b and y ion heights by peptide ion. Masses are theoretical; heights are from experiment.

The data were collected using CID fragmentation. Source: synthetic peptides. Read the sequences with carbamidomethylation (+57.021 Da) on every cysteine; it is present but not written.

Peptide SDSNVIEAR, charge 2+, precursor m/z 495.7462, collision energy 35
175.12 4 y1
203.07 9 b2
246.16 13 y2
290.10 3 b3
294.18 1 y5(2+)
351.20 1 y6(2+)
375.20 34 y3
394.72 7 y7(2+)
404.14 5 b4
452.23 1 y8(2+)
488.28 100 y4
503.21 20 b5
587.35 12 y5
616.29 12 b6
701.39 8 y6
745.34 5 b7
788.43 20 y7
816.37 2 b8
903.45 1 y8

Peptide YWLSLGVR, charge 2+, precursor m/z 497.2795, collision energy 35
175.12 1 y1
266.17 1 y5(2+)
274.19 1 y2
331.21 15 y3
350.15 63 b2
415.75 2 y7(2+)
444.29 7 y4
463.23 15 b3
531.32 41 y5
550.27 3 b4
644.41 100 y6
663.35 5 b5
720.37 1 b6
819.44 1 b7
830.49 4 y7

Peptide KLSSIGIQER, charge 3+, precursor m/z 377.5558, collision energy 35
121.60 1 b2(2+)
152.58 1 y2(2+)
175.12 2 y1
208.63 1 b4(2+)
216.61 13 y3(2+)
242.19 5 b2
265.17 3 b5(2+)
273.16 13 y4(2+)
293.68 11 b6(2+)
301.67 52 y5(2+)
304.16 16 y2
329.22 2 b3
350.22 54 b7(2+)
358.21 1 y6(2+)
401.72 5 y7(2+)
414.25 11 b8(2+)
416.25 8 b4
432.22 100 y3
445.24 58 y8(2+)
478.77 1 b9(2+)
501.78 4 y9(2+)
529.33 33 b5
545.30 6 y4
586.36 37 b6
602.33 18 y5
699.44 8 b7
715.41 1 y6
889.47 1 y8

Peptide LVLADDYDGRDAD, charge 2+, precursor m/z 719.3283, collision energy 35
205.08 1 y2
213.16 10 b2
320.11 2 y3
326.24 15 b3
397.28 10 b4
406.16 1 y7(2+)
476.21 5 y4
512.31 11 b5
521.19 2 y9(2+)
533.23 30 y5
556.71 1 y10(2+)
559.78 4 b10(2+)
613.25 100 y11(2+)
617.29 35 b11(2+)
627.33 11 b6
648.26 35 y6
652.81 64 b12(2+)
662.79 6 y12(2+)
790.40 9 b7
811.32 29 y7
905.43 13 b8
926.35 34 y8
962.45 2 b9
1041.38 71 y9
1112.41 61 y10
1118.55 14 b10
1225.50 62 y11
1233.57 4 b11
1304.61 1 b12
1324.57 1 y12

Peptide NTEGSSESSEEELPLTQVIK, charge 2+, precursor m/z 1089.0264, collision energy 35
345.14 1 b3
359.27 2 y3
402.16 1 b4
487.32 3 y4
489.19 1 b5
576.23 1 b6
585.34 1 y10(2+)
588.37 6 y5
693.38 1 y12(2+)
701.46 1 y6
705.27 2 b7
792.30 2 b8
798.51 100 y7
801.42 1 y14(2+)
879.33 1 b9
888.45 1 y16(2+)
911.59 24 y8
916.96 3 y17(2+)
981.48 6 y18(2+)
1008.38 4 b10
1032.01 2 y19(2+)
1040.64 11 y9
1137.42 3 b11
1169.68 14 y10
1266.46 9 b12
1298.72 7 y11
1379.54 27 b13
1385.75 11 y12
1472.78 14 y13
1476.60 1 b14
1589.68 3 b15
1601.83 4 y14
1688.86 4 y15
1690.73 3 b16
1775.89 2 y16
1818.79 2 b17
1832.91 3 y17
1917.86 2 b18

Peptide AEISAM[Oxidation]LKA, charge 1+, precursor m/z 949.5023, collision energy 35
314.17 5 b3
331.23 2 y3
401.20 12 b4
472.24 14 b5
478.27 16 y4
549.31 15 y5
619.28 68 b6
636.34 24 y6
732.36 62 b7
749.42 67 y7
860.45 100 b8
878.47 24 y8

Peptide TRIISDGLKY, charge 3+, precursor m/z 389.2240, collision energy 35
182.08 29 y1
186.12 7 b3(2+)
212.13 2 y3(2+)
240.64 4 y4(2+)
242.67 14 b4(2+)
258.16 8 b2
286.18 22 b5(2+)
298.16 43 y5(2+)
310.18 5 y2
341.67 95 y6(2+)
343.70 14 b6(2+)
371.24 100 b3
372.21 35 b7(2+)
398.22 1 y7(2+)
423.26 9 y3
428.75 3 b8(2+)
454.76 4 y8(2+)
480.28 9 y4
484.32 62 b4
492.80 30 b9(2+)
532.81 38 y9(2+)
571.36 18 b5
595.31 32 y5
682.34 22 y6
686.38 1 b6
743.40 1 b7
856.49 2 b8

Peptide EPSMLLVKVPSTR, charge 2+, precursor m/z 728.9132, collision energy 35
227.10 1 b2
276.17 2 y2
314.13 2 b3
344.21 1 y6(2+)
363.20 1 y3
445.18 3 b4
450.29 2 y8(2+)
460.25 90 y4
499.29 1 b9(2+)
506.83 5 y9(2+)
547.82 1 b10(2+)
558.26 10 b5
559.32 80 y5
572.35 11 y10(2+)
591.33 5 b11(2+)
615.87 22 y11(2+)
664.39 100 y12(2+)
671.34 22 b6
687.41 80 y6
770.41 26 b7
786.48 60 y7
898.51 9 b8
899.57 45 y8
997.58 31 b9
1012.65 19 y9
1094.63 2 b10
1143.69 4 y10
1181.66 1 b11
1230.72 6 y11
1282.71 2 b12
1327.78 1 y12